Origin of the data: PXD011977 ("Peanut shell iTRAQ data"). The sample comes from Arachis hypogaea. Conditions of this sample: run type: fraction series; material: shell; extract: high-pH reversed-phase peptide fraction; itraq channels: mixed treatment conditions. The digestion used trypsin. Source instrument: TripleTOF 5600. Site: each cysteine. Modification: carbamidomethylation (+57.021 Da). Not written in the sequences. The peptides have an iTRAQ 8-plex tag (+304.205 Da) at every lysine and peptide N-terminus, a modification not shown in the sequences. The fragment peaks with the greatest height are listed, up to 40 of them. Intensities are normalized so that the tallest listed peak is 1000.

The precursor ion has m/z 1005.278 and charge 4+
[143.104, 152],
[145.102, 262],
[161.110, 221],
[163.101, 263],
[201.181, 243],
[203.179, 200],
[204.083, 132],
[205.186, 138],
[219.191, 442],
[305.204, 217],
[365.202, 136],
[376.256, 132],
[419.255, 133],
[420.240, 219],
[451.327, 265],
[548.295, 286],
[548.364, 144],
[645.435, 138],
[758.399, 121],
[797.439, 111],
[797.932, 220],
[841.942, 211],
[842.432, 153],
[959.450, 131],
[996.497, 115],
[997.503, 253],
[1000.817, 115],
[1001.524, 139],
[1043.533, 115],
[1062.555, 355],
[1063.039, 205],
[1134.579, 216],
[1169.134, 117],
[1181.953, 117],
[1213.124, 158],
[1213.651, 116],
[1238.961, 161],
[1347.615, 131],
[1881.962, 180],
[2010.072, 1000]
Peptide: AGDKPLSGSGN[Deamidated]GSGSIELVPHNTVHSWTGDK
Confidence: 0.85
Not ruled out: -
Theoretical neutral mass: 4017.0960 Da | Bond coverage: 8 of 30 | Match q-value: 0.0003
Fragment ions:
[143.104, 152] "unknown",
[145.102, 262] "unknown",
[161.110, 221] "unknown",
[163.101, 263] "unknown",
[201.181, 243] "unknown",
[203.179, 200] "unknown",
[204.083, 132] "unknown",
[205.186, 138] "unknown",
[219.191, 442] "unknown",
[305.204, 217] "unknown",
[365.202, 136] "unknown",
[376.256, 132] "b_1",
[419.255, 133] "unknown",
[420.240, 219] "unknown",
[451.327, 265] "y_1",
[548.295, 286] "b_3",
[548.364, 144] "unknown",
[645.435, 138] "unknown",
[758.399, 121] "unknown",
[797.439, 111] "b_11 2+",
[797.932, 220] "unknown",
[841.942, 211] "y_12 2+",
[842.432, 153] "unknown",
[959.450, 131] "unknown",
[996.497, 115] "unknown",
[997.503, 253] "unknown",
[1000.817, 115] "unknown",
[1001.524, 139] "unknown",
[1043.533, 115] "unknown",
[1062.555, 355] "b_17 2+",
[1063.039, 205] "unknown",
[1134.579, 216] "y_7",
[1169.134, 117] "unknown",
[1181.953, 117] "unknown",
[1213.124, 158] "y_20 2+",
[1213.651, 116] "unknown",
[1238.961, 161] "unknown",
[1347.615, 131] "unknown",
[1881.962, 180] "b_15",
[2010.072, 1000] "unknown"